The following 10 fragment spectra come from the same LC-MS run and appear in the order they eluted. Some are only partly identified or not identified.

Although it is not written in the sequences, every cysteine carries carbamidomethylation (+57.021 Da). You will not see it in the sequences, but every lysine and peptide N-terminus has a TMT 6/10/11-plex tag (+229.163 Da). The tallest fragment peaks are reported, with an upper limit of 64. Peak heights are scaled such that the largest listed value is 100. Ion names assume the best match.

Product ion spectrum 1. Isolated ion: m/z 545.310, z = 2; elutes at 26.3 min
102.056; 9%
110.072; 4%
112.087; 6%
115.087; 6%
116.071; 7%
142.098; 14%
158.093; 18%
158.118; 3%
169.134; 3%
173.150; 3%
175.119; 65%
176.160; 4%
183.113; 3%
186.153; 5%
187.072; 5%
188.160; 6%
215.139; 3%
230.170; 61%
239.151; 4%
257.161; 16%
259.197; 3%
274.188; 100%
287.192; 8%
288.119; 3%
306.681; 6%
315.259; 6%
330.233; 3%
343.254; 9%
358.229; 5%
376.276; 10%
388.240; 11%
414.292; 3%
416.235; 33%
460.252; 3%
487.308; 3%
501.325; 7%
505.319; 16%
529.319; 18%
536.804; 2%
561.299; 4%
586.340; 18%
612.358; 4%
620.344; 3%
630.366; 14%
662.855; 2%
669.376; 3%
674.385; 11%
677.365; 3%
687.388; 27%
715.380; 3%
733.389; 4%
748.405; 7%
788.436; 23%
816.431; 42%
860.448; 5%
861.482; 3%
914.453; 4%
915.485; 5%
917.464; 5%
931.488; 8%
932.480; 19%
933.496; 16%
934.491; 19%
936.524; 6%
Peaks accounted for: [(175.119, "y_1"), (274.188, "y_2"), (460.252, "y_4"), (561.299, "y_5"), (674.385, "y_6"), (287.192, "b_1"), (416.235, "b_2"), (529.319, "b_3"), (630.366, "b_4"), (687.388, "b_5"), (816.431, "b_6"), (158.093, "y_1-17"), (257.161, "y_2-17"), (612.358, "b_4-18"), (669.376, "b_5-18"), (259.197, "a_1"), (388.240, "a_2"), (501.325, "a_3"), (788.436, "a_6"), (187.072, "int(GE)"), (215.139, "int(LT)"), (288.119, "int(TGE)"), (102.056, "immonium E"), (112.087, "immonium R-17"), (230.170, "cleaved tag")]
Hits:
1. GELTGEVR (favoured, 75%)
2. GEITGEVR (outside chance, 25%)

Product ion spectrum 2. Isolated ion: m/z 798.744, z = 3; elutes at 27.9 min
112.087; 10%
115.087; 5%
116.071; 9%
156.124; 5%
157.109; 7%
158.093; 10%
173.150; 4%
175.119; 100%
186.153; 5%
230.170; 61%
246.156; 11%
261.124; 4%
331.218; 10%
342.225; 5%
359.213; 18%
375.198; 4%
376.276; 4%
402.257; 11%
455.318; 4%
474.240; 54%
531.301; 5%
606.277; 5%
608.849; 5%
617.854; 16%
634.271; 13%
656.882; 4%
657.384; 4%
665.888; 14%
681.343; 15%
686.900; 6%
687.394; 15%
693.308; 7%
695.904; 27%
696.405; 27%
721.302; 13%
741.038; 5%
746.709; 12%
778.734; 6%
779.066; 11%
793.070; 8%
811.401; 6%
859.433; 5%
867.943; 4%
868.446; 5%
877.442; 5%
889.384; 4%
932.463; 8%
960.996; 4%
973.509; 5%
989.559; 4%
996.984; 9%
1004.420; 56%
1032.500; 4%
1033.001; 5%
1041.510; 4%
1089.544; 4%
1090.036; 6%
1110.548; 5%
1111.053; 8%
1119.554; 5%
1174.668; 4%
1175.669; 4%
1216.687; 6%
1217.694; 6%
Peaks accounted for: [(175.119, "y_1"), (331.218, "y_2"), (402.257, "y_3"), (531.301, "y_4"), (695.904, "y_9^2"), (960.996, "y_14^2"), (359.213, "b_1"), (474.240, "b_2"), (634.271, "b_3"), (721.302, "b_4"), (1004.420, "b_7"), (681.343, "b_8^2"), (811.401, "b_10^2"), (867.943, "b_11^2"), (932.463, "b_12^2"), (996.984, "b_13^2"), (1032.500, "b_14^2"), (1110.548, "b_15^2"), (157.109, "y_1-18"), (158.093, "y_1-17"), (686.900, "y_9-18^2"), (687.394, "y_9-17^2"), (859.433, "b_11-17^2"), (606.277, "a_3"), (693.308, "a_4"), (793.070, "precursor-17^3"), (261.124, "int(PY)"), (455.318, "int(KP)"), (112.087, "immonium R-17"), (230.170, "cleaved tag"), (696.405, "y_9^2+i"), (868.446, "b_11^2+i"), (1033.001, "b_14^2+i"), (1111.053, "b_15^2+i")]
Hits:
1. EDCSPADKPYIEEARR (secure, 99%)
PTMs: only the fixed ones; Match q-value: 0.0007; Residues the ladder does not order: P5-D7, P9-Y10

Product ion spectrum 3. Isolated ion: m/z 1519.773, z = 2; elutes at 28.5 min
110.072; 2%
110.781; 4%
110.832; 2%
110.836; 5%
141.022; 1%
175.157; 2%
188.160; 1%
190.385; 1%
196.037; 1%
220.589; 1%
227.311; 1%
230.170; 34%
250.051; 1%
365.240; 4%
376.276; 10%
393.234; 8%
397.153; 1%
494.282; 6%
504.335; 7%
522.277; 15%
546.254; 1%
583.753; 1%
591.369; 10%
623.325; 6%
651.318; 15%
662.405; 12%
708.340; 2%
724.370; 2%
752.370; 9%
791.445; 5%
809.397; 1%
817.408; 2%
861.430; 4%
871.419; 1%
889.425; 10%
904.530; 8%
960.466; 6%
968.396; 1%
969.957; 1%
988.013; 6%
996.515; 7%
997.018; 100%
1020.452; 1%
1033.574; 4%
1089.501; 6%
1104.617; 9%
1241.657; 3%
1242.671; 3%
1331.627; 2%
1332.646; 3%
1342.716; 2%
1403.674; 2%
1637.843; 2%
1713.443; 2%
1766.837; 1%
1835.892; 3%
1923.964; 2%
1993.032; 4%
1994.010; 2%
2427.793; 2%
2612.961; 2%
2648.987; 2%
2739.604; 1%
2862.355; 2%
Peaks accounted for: none made
Hits: no confident match

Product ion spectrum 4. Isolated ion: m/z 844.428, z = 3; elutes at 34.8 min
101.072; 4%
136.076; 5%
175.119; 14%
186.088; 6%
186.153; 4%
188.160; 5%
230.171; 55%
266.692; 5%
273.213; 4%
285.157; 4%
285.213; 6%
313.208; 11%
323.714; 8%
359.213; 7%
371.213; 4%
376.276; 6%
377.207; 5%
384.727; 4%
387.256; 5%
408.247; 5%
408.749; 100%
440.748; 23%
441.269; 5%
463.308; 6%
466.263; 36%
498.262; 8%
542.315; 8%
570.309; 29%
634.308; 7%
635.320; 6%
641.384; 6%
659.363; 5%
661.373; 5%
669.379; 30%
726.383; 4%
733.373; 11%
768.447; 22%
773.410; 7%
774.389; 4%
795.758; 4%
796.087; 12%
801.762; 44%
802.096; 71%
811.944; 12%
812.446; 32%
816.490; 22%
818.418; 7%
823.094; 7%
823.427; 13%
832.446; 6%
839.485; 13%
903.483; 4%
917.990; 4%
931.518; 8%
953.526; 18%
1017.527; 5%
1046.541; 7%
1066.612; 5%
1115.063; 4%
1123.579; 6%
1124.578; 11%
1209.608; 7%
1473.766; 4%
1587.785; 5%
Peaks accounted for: [(175.119, "y_1"), (266.692, "y_2^2"), (440.748, "y_6^2"), (498.262, "y_7^2"), (377.207, "b_1"), (634.308, "b_3"), (733.373, "b_4"), (832.446, "b_5"), (903.483, "b_6"), (1017.527, "b_7"), (816.490, "y_6-64"), (408.749, "y_6-64^2"), (931.518, "y_7-64"), (466.263, "y_7-64^2"), (1046.541, "y_8-64"), (1209.608, "y_9-64"), (441.269, "b_2-64"), (570.309, "b_3-64"), (669.379, "b_4-64"), (768.447, "b_5-64"), (839.485, "b_6-64"), (953.526, "b_7-64"), (1066.612, "b_8-64"), (1587.785, "b_12-64"), (823.094, "precursor-64^3"), (101.072, "immonium Q"), (136.076, "immonium Y"), (230.171, "cleaved tag"), (823.427, "precursor-64^3+i")]
Hits:
1. M[Oxidation]QEVVANLQYDDGSGM[Oxidation]KR (probable, 90%)
PTMs: oxidation on M1 and oxidation on M16; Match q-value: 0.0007; Residues the ladder does not order: Q2-E3, L8-D11, G13-M16

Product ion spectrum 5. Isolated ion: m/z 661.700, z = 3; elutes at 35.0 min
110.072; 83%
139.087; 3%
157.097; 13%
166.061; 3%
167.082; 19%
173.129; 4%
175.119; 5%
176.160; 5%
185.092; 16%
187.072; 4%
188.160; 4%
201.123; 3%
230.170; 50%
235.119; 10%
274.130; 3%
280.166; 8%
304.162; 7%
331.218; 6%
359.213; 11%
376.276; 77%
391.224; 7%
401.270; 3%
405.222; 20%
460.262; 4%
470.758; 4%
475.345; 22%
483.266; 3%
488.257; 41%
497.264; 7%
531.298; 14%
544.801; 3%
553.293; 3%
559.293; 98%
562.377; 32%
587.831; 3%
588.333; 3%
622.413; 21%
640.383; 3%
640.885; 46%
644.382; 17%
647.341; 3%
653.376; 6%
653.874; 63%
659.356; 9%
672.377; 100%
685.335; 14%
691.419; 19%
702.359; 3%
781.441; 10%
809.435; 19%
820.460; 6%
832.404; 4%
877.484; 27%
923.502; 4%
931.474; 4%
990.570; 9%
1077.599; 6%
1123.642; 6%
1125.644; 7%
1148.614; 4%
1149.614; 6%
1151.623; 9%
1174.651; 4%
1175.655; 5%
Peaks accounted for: [(376.276, "y_1"), (475.345, "y_2"), (562.377, "y_3"), (691.419, "y_4"), (820.460, "y_5"), (877.484, "y_6"), (990.570, "y_7"), (1077.599, "y_8"), (1174.651, "y_9"), (587.831, "y_9^2"), (359.213, "b_1"), (488.257, "b_2"), (559.293, "b_3"), (672.377, "b_4"), (809.435, "b_5"), (405.222, "b_5^2"), (497.264, "b_7^2"), (544.801, "b_8-18^2"), (702.359, "b_11-18^2"), (331.218, "a_1"), (460.262, "a_2"), (531.298, "a_3"), (644.382, "a_4"), (781.441, "a_5"), (157.097, "int(PS-28)"), (167.082, "int(PS-18)"), (173.129, "int(SL-28)"), (185.092, "int(PS)"), (187.072, "int(GE)"), (201.123, "int(SL)"), (235.119, "int(HP)"), (110.072, "immonium H"), (230.170, "cleaved tag"), (588.333, "y_9^2+i"), (1175.655, "y_9+i")]
Hits:
1. EEAIHPSLGEESVK (secure, 99%)
PTMs: only the fixed ones; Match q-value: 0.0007; Residues the ladder does not order: none

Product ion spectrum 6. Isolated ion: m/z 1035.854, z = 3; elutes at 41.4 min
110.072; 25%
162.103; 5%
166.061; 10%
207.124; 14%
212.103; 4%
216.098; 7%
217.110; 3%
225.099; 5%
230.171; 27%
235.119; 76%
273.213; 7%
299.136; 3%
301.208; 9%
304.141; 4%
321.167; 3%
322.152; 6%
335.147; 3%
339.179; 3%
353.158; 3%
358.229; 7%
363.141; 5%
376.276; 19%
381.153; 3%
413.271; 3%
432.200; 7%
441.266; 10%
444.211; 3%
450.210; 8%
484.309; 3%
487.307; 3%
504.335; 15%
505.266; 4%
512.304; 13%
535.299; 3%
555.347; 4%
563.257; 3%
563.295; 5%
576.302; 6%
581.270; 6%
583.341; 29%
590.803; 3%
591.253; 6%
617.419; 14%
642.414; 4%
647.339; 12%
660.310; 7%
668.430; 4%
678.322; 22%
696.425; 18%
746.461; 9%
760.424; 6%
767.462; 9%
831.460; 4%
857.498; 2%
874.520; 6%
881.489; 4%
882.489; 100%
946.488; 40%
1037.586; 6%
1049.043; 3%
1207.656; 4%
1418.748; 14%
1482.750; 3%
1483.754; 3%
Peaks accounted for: [(376.276, "y_1"), (504.335, "y_2"), (617.419, "y_3"), (746.461, "y_4"), (874.520, "y_5"), (1037.586, "y_6"), (1482.750, "y_10"), (301.208, "b_1"), (358.229, "b_2"), (505.266, "b_3"), (576.302, "b_4"), (647.339, "b_5"), (760.424, "b_6"), (831.460, "b_7"), (946.488, "b_8"), (590.803, "b_10^2"), (487.307, "y_2-17"), (857.498, "y_5-17"), (1207.656, "y_8-64"), (1418.748, "y_10-64"), (441.266, "b_3-64"), (512.304, "b_4-64"), (583.341, "b_5-64"), (696.425, "b_6-64"), (767.462, "b_7-64"), (882.489, "b_8-64"), (273.213, "a_1"), (299.136, "int(PNS)"), (304.141, "int(PHS-18)"), (322.152, "int(PHS)"), (335.147, "int(HSQ-18)"), (353.158, "int(HSQ)"), (444.211, "int(SQLD)"), (450.210, "int(PHSQ)"), (563.295, "int(PHSQL)"), (678.322, "int(PHSQLD)"), (110.072, "immonium H"), (230.171, "cleaved tag"), (1483.754, "y_10+i")]
Hits:
1. AGM[Oxidation]AAIADPHSQLDPNSM[Oxidation]YQELQK (secure, 99%)
PTMs: oxidation on M3 and oxidation on M18; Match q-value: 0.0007; Residues the ladder does not order: P9-H10, S11-D14, P15-M18

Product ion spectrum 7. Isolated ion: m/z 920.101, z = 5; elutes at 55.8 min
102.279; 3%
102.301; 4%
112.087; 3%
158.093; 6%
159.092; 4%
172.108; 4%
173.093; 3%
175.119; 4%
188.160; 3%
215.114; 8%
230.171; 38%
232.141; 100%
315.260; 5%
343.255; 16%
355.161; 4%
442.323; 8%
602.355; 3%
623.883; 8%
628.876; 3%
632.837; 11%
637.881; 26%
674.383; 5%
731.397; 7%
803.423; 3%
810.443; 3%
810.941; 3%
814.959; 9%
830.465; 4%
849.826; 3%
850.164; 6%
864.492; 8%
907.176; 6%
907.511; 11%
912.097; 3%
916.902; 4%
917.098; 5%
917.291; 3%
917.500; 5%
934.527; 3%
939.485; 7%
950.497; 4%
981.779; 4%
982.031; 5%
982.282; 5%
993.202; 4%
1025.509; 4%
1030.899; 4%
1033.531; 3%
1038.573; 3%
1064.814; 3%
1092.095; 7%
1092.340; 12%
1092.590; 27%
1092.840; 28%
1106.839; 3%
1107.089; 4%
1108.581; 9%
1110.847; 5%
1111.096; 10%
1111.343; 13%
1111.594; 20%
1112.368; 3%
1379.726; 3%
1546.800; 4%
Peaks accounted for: [(175.119, "y_1"), (232.141, "y_2"), (674.383, "y_6"), (803.423, "y_7"), (950.497, "y_8"), (632.837, "y_11^2"), (810.443, "y_14^2"), (939.485, "y_16^2"), (1025.509, "y_18^2"), (343.255, "b_1"), (442.323, "b_2"), (602.355, "b_3"), (731.397, "b_4"), (830.465, "b_5"), (917.500, "b_6"), (637.881, "b_7^2"), (814.959, "b_11^2"), (864.492, "b_12^2"), (849.826, "b_16^3"), (907.176, "b_18^3"), (993.202, "b_20^3"), (1030.899, "b_21^3"), (158.093, "y_1-17"), (215.114, "y_2-17"), (628.876, "b_7-18^2"), (315.260, "a_1"), (355.161, "int(PGAE)"), (112.087, "immonium R-17"), (159.092, "immonium W"), (230.171, "cleaved tag"), (810.941, "y_14^2+i"), (850.164, "b_16^3+i"), (907.511, "b_18^3+i")]
Hits:
1. LVCEVSKPGAEVIWYKGDEEIIETGRFEILTDGR (secure, 99%)
PTMs: only the fixed ones; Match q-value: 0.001; Residues the ladder does not order: P8-E11, I13-K16, G17-D18, I22-E23, T24-R26, I29-D32

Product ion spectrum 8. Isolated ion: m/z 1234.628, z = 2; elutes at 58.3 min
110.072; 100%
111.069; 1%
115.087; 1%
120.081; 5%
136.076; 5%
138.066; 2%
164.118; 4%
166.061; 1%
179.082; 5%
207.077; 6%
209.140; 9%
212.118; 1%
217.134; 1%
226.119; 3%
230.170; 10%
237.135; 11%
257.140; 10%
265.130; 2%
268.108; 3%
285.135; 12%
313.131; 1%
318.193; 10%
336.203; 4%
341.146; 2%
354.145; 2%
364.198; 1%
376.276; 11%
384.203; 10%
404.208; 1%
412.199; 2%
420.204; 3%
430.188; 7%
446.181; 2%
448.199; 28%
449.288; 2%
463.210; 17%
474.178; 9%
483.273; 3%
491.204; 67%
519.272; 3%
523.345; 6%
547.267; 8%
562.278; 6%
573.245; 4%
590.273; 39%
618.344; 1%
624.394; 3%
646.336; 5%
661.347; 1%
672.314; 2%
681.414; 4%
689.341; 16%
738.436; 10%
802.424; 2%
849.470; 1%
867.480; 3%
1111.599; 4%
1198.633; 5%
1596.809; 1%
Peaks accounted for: [(376.276, "y_1"), (689.341, "b_4"), (802.424, "b_5"), (672.314, "b_4-17"), (738.436, "b_5-64"), (230.170, "cleaved tag")]
Hits:
1. SPM[Oxidation]QLAQM[Oxidation]PCVIVECSK (outside chance, 30%)

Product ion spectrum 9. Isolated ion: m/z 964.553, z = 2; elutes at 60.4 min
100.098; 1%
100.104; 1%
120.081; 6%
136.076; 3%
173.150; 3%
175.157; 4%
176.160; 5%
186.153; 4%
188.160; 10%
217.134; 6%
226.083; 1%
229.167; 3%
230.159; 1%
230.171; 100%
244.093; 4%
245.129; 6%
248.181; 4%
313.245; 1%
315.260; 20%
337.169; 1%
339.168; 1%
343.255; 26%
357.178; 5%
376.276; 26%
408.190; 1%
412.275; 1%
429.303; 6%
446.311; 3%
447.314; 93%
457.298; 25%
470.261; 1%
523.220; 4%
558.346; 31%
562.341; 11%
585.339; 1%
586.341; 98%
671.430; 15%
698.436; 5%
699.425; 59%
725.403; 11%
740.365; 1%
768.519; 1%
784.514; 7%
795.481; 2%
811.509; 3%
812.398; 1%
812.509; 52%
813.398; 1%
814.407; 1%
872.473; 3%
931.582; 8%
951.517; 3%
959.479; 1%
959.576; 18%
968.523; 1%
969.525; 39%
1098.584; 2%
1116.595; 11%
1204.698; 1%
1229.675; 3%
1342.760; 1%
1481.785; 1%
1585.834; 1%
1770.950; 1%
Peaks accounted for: [(376.276, "y_1"), (447.314, "y_2"), (562.341, "y_3"), (725.403, "y_4"), (872.473, "y_5"), (969.525, "y_6"), (1116.595, "y_7"), (1229.675, "y_8"), (1342.760, "y_9"), (1585.834, "y_11"), (343.255, "b_1"), (457.298, "b_2"), (586.341, "b_3"), (699.425, "b_4"), (812.509, "b_5"), (959.576, "b_6"), (1481.785, "b_10"), (951.517, "y_6-18"), (1098.584, "y_7-18"), (795.481, "b_5-17"), (315.260, "a_1"), (429.303, "a_2"), (558.346, "a_3"), (671.430, "a_4"), (784.514, "a_5"), (931.582, "a_6"), (217.134, "int(FP-28)"), (226.083, "int(NE-18)"), (244.093, "int(NE)"), (245.129, "int(FP)"), (339.168, "int(NEI-18)"), (357.178, "int(NEI)"), (408.190, "int(PFY)"), (470.261, "int(NEIL)"), (523.220, "int(PFYD)"), (120.081, "immonium F"), (136.076, "immonium Y"), (230.171, "cleaved tag")]
Hits:
1. LNEILFPFYDAK (secure, 99%)
PTMs: only the fixed ones; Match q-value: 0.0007; Residues the ladder does not order: none

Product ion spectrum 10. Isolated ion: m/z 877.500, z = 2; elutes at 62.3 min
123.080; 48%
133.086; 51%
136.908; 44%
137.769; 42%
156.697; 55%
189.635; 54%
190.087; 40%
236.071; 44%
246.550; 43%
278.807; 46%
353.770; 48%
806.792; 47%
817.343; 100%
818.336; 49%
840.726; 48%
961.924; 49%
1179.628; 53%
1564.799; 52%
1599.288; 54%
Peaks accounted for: none made
Hits: no reliable match

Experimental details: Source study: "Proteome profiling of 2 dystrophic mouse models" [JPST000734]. The specimen is from Mus musculus. Proteome profiling of tibialis anterior muscle from wild-type C57BL/6 mice and two dystrophin-deficient Duchenne muscular dystrophy models (mdx and mdx52) at three ages, with three mice per group. Each age was analysed as one TMT10 set containing all three genotypes, then fractionated by peptide isoelectric focusing. Conditions of this sample: strain: C57BL/6 background; material: tibialis anterior muscle; health: mixed: healthy and Duchenne muscular dystrophy models; time: 16 weeks of age; multiplexed genotypes: wild type, mdx, mdx52 (3 mice each); fraction: IEF fraction 43. The protein sample was treated with trypsin for digestion. Instrument: Q Exactive (fragmentation by HCD).